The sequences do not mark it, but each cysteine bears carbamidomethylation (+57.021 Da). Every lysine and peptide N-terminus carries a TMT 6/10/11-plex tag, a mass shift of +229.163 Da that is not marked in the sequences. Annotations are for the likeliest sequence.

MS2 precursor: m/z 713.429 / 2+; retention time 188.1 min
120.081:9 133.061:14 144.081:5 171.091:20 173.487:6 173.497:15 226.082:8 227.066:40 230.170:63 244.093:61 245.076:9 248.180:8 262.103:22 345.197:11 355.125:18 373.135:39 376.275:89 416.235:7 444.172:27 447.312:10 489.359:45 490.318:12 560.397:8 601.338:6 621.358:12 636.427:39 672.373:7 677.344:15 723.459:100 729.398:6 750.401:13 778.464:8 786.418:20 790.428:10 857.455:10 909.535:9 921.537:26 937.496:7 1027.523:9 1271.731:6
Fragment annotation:
y(1): 376.275
y(2): 489.359
y(3): 636.427
b(1): 345.197
b(2): 416.235
b(4): 677.344
b(5): 790.428
b(6): 937.496
imm. F: 120.081
whole tag: 230.170
Call: DAFNIFLK, probability 99%
PTMs: only the fixed ones
Chemical formula: C63[13C]8H110N12[15N]2O16
Calculated mass: 1424.8433 Da
Explained intensity: 35%
Bond coverage: 6 of 7
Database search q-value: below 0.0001
Order not shown by the fragments: F3-N4

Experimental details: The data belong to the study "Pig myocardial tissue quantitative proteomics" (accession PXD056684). Taxon: Sus scrofa domesticus. Sample details: strain: Large White; material: myocardial tissue. Enzymatic digestion was performed using trypsin. Spectra from Orbitrap Fusion, fragmentation method HCD.